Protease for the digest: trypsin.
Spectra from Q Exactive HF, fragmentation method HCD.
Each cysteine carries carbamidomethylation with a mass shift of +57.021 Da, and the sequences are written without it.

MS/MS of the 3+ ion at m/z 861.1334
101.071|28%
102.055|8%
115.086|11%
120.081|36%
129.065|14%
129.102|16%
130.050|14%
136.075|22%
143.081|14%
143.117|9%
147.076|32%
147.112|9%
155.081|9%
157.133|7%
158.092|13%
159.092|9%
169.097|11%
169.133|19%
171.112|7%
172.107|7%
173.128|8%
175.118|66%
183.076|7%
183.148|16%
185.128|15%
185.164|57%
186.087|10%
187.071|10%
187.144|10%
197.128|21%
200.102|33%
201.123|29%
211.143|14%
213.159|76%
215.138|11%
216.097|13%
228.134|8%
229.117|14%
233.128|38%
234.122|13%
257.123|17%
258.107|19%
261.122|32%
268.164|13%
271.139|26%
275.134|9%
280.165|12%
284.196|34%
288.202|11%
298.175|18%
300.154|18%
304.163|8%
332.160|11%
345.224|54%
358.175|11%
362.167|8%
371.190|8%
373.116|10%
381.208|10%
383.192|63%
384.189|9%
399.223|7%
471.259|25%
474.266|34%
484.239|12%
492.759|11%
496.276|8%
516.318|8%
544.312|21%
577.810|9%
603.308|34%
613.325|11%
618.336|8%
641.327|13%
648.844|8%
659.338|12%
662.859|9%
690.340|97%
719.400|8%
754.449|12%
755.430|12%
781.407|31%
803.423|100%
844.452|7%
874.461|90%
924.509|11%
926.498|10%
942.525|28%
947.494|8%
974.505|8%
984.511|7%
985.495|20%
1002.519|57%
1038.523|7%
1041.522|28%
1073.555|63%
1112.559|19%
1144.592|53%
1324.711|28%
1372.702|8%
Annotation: y1+ at 175.118; y2+ at 288.202; y3+ at 345.224; y4+ at 474.266; y5+ at 603.308; y6+ at 690.340; y7+ at 803.423; y8+ at 874.461; y9+ at 1002.519; y10+ at 1073.555; y11+ at 1144.592; y13+ at 1372.702; b2+ at 213.159; b3+ at 284.196; b5+ at 544.312; b7+ at 754.449; b9+ at 942.525; b13+ at 1324.711; y1-NH3+ at 158.092; y9-H2O+ at 984.511; y9-NH3+ at 985.495; y9-H2O++ at 492.759; b9-H2O+ at 924.509; a2+ at 185.164; a5+ at 516.318; internal-AA-CO at 115.086; internal-AA at 143.081; internal-VA-CO at 143.117; internal-IA-CO at 157.133; internal-AP at 169.097; internal-PV-CO at 169.133; internal-VA at 171.112; internal-AQ-CO at 172.107; internal-LS-CO at 173.128; internal-PL-CO at 183.148; internal-IA at 185.128; internal-AD at 187.071; internal-PV at 197.128; internal-AQ at 200.102; internal-LS at 201.123; internal-PL at 211.143; internal-DI at 229.117; internal-PY-CO at 233.128; internal-PY at 261.122; internal-PVA at 268.164; internal-AAQ at 271.139; internal-PLS-H2O at 280.165; internal-PLS at 298.175; internal-ADI at 300.154; internal-APY at 332.160; internal-PYP at 358.175; internal-ADIA at 371.190; internal-PVAD at 383.192; internal-PLST at 399.223; internal-PYPL at 471.259; internal-PLSTP at 496.276; internal-PYPLST at 659.338; immonium Q at 101.071; immonium E at 102.055; immonium Y at 136.075
Proposed peptide: VIAPYPLSTPVADIAAQALSEEGIR - 99%
Modifications: none | Molecular formula: C116H189N29O37 | Calculated mass: 2580.3799 Da | Mass error: -0.6 ppm | Bond coverage: 18 of 24 | Stretches of unproven order: V1-I2, P4-Y5, P6-L7, S8-T9, P10-A12